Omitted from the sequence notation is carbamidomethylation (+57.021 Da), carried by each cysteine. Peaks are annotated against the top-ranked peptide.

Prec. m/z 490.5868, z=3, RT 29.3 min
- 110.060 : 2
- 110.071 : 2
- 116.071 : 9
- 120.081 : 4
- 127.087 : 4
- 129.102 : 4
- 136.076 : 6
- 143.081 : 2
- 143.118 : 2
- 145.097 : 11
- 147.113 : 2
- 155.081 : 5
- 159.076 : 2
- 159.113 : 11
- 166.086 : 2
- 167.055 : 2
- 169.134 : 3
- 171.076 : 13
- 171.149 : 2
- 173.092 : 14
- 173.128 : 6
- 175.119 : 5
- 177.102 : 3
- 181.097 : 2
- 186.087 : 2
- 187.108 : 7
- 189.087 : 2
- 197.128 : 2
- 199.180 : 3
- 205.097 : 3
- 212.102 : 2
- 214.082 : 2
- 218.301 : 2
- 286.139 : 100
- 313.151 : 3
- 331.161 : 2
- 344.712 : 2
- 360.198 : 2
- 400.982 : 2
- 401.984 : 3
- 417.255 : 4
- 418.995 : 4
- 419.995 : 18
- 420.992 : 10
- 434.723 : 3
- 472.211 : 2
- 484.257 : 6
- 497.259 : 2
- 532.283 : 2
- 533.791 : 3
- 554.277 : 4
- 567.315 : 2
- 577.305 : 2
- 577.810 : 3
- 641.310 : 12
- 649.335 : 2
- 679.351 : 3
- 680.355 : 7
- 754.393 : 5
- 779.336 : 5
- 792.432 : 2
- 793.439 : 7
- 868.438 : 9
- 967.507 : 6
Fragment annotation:
175.119  y(1) +R
360.198  y(3) +AN
497.259  y(4) +H
554.277  y(5) +G
641.310  y(6) +S
754.393  y(7) +L
868.438  y(8) +N
434.723  y(8)++
967.507  y(9) +V
484.257  y(9)++
533.791  y(10)++ +V
577.305  y(11)++ +S
649.335  y(13)++ +GS
173.092  b(2) +AT
155.081  b(2)-H2O
212.102  b(3)-H2O
145.097  a(2)
331.161  int GSSV
110.071  H immonium
577.810  y(11)++ iso1
Putative IDs:
1. ATGSSVVNLSGHANR | 0.99
Modifications: none; Calculated monoisotopic mass: 1468.7383 Da; Precursor error: +0.2 ppm; Intensity explained: 27%; Bonds covered: 11 of 14; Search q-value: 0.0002; Observed mass: 1468.739 Da; Order not fixed by the main ion series: A1-T2, G3-S4, A13-N14

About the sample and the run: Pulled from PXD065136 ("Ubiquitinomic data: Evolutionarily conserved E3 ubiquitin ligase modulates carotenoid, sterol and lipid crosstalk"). This sample is of Phaffia rhodozyma origin. Recorded for this sample: strain: CBS 6938; material: cells; time: 12 h culture; extract: K-ε-GG ubiquitin remnant peptide enrichment. Digestion: trypsin. Tandem mass spectra were obtained on Q Exactive HF-X by means of HCD fragmentation.